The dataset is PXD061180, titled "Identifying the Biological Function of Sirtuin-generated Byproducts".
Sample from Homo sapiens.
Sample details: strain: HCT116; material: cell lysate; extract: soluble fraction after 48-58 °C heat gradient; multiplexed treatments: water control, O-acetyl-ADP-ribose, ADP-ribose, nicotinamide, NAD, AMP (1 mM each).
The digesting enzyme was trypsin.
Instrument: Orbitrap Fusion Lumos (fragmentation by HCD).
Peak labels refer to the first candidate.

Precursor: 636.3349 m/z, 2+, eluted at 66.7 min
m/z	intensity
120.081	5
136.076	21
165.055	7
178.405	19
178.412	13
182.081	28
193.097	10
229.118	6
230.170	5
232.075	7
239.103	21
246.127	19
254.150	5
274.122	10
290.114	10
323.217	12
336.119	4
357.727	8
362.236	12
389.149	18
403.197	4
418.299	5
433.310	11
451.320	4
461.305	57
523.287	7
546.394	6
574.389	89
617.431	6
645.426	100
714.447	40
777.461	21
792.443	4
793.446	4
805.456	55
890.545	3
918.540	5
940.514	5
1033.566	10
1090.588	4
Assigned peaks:
b4: 645.426
b3: 574.389
b2: 461.305
b5: 805.456
y1: 182.081
a5: 777.461
immonium Y: 136.076
y2: 239.103
internal C[Carbamidomethyl]L-CO: 246.127
internal C[Carbamidomethyl]LD: 389.149
b1: 362.236
a2: 433.310
b7: 1033.566
internal C[Carbamidomethyl]L: 274.122
internal AC[Carbamidomethyl]: 232.075
a4: 617.431
internal LD: 229.118
a3: 546.394
b6: 918.540
y3-H2O: 336.119
b8: 1090.588
a6: 890.545
Possible identities:
1) [TMTpro]-GVLAC[Carbamidomethyl]LDGY 99%
Modifications: a TMTpro tag on the N-terminus and carbamidomethylation on C5; Formula: C50[13C]7H91N11[15N]2O17S; Error: +0.0 ppm; Share of listed intensity explained: 75%; Bond coverage: 8 of 8; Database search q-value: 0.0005; Protein match: U6 snRNA-associated Sm-like protein LSm6 (LSM6, P62312); Residues: 32-40; Species: Homo sapiens; Measured neutral mass: 1270.655 Da; Order not shown by the fragments: none